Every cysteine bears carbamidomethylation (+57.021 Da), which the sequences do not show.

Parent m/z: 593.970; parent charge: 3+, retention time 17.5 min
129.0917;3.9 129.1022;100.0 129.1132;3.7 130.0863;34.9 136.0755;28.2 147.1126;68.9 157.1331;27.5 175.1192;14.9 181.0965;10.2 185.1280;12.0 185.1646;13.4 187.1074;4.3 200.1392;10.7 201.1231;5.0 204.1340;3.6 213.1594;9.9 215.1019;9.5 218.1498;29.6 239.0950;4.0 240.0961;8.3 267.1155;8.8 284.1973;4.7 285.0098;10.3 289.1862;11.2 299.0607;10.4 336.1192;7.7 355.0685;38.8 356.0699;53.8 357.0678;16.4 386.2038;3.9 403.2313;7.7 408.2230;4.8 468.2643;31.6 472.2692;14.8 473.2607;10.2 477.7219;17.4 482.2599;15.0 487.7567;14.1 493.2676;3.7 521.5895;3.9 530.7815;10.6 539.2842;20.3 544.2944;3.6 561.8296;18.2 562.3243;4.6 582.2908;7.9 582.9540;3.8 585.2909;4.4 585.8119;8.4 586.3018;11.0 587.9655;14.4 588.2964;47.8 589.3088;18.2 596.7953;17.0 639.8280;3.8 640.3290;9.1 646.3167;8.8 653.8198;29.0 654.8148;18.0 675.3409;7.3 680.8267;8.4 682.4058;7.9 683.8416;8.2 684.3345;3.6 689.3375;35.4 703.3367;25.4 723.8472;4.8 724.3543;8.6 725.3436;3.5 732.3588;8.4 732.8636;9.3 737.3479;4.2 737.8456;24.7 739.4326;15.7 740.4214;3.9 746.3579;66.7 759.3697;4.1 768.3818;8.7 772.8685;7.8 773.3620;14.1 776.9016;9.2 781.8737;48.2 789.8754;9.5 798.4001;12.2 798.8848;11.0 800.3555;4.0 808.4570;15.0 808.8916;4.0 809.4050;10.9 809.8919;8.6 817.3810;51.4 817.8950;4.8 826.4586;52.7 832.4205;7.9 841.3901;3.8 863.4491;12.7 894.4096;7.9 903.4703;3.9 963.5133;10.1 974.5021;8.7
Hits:
1. ALMRPIGSHNDNANAAK, almost certain, 99%
Modified residues: none
Elemental formula: C73H122N26O24S
Calculated monoisotopic mass: 1778.8846 Da
Explained intensity: 61%
Cleavages seen: 14 of 16
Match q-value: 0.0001
Observed mass: 1778.888 Da
Residues whose order the peaks leave open: A1-L2, P5-I6
Peak annotations: 147.1126 y1; 218.1498 y2; 289.1862 y3; 403.2313 y4; 703.3367 y7; 817.3810 y8; 477.7219 y9++; 654.8148 y13++; 732.8636 y14++; 185.1280 b2; 472.2692 b4; 682.4058 b6; 739.4326 b7; 826.4586 b8; 963.5133 b9; 482.2599 b9++; 539.2842 b10++; 596.7953 b11++; 653.8198 b12++; 689.3375 b13++; 746.3579 b14++; 781.8737 b15++; 129.1022 y1-H2O; 130.0863 y1-NH3; 200.1392 y2-H2O; 201.1231 y2-NH3; 386.2038 y4-NH3; 800.3555 y8-NH3; 724.3543 y14-NH3++; 789.8754 y15-NH3++; 808.4570 b8-H2O; 473.2607 b9-H2O++; 680.8267 b13-NH3++; 737.3479 b14-H2O++; 737.8456 b14-NH3++; 772.8685 b15-H2O++; 773.3620 b15-NH3++; 157.1331 a2; 587.9655 p-H2O+++; 588.2964 p-NH3+++; 129.1132 imm R

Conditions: Protease for the digest: trypsin.